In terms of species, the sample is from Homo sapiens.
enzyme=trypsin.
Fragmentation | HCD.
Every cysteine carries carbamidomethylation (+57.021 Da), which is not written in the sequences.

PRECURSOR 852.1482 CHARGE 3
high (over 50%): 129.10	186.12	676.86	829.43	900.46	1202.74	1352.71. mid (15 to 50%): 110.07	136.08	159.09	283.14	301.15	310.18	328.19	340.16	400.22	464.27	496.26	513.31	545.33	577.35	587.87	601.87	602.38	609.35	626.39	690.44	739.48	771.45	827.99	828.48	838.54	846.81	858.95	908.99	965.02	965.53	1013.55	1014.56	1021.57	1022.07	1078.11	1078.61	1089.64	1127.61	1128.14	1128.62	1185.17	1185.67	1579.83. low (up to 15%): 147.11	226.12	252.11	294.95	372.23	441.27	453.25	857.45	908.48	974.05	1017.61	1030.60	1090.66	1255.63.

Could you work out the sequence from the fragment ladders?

Precursor m/z 852.1482 at 3+ works out to 2553.423 Da neutral mass.

y series, C-terminal residue first, counted from water plus a proton (19.018):
y1 147.11: +128.09 = K
y2 310.18: +163.07 = Y
y3 496.26: +186.08 = W
y4 609.35: +113.09 = L/I
y6 829.43: +220.08 = a gap (could be G + Y, in either order)
y7 900.46: +71.03 = A
y8 1013.55: +113.09 = L/I
y9 1127.61: +114.06 = N
y11 1352.71: +225.10 = a gap (could be P + Q, in either order)
y13 1579.83: +227.12 = a gap (could be A + R, or L/I + N, or Q + V, in either order)
From the end of the y ladder to the whole peptide (MH+): 974.60 = a stretch that the mass alone does not identify

b series (read from the N-terminus; start 1.007, a proton):
b2 186.12: +185.11 = a gap (could be G + K, in either order)
b3 301.15: +115.03 = D
b4 400.22: +99.07 = V
b5 513.31: +113.09 = L/I
b6 626.39: +113.08 = L/I
b7 739.48: +113.09 = L/I
b8 838.54: +99.06 = V
b10 1089.64: +251.10 = a gap (could be H + N, in either order)
b11 1202.74: +113.10 = L/I

From b 838.54, y 1579.83 and the neutral mass: 137.07 = H
From b 1089.64, y 1579.83 and the neutral mass: 114.03 = N

Partial sequence: [gap 185.11]DVLLLVHNL[gap 225.10]NLA[gap 220.08]LWYK. Mass does not tell L from I, so L stands for either.

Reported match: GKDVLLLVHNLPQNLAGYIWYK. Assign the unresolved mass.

GK weighs 185.116, for the gap of 185.11.
PQ weighs 225.111, for the gap of 225.10.
GY weighs 220.085, for the gap of 220.08.
Peptide mass: 2553.411 Da (calculated).

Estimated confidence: confident, 99%
Annotated peaks:
* 147.11 = y1
* 310.18 = y2
* 496.26 = y3
* 609.35 = y4
* 829.43 = y6
* 900.46 = y7
* 1013.55 = y8
* 1127.61 = y9
* 1255.63 = y10
* 1352.71 = y11
* 676.86 = y11 2+
* 1579.83 = y13
* 858.95 = y14 2+
* 908.48 = y15 2+
* 965.02 = y16 2+
* 1021.57 = y17 2+
* 1078.11 = y18 2+
* 1185.17 = y20 2+
* 186.12 = b2
* 301.15 = b3
* 400.22 = b4
* 513.31 = b5
* 626.39 = b6
* 739.48 = b7
* 838.54 = b8
* 1089.64 = b10
* 545.33 = b10 2+
* 1202.74 = b11
* 601.87 = b11 2+
* 771.45 = b14 2+
* 827.99 = b15 2+
* 129.10 = y1-H2O
* 283.14 = b3-H2O
* 372.23 = a4
* 226.12 = int. PQ
* 252.11 = int. HN
* 328.19 = int. DVL
* 340.16 = int. PQN
* 441.27 = int. DVLL
* 453.25 = int. NLPQ
* 464.27 = int. LVHN
* 110.07 = Imm-H
* 136.08 = Imm-Y
* 159.09 = Imm-W
* 602.38 = b11 2+ iso1
* 828.48 = b15 2+ iso1
* 908.99 = y15 2+ iso1
* 965.53 = y16 2+ iso1
* 1014.56 = y8 iso1
* 1022.07 = y17 2+ iso1
* 1078.61 = y18 2+ iso1
* 1128.62 = y9 iso1
* 1185.67 = y20 2+ iso1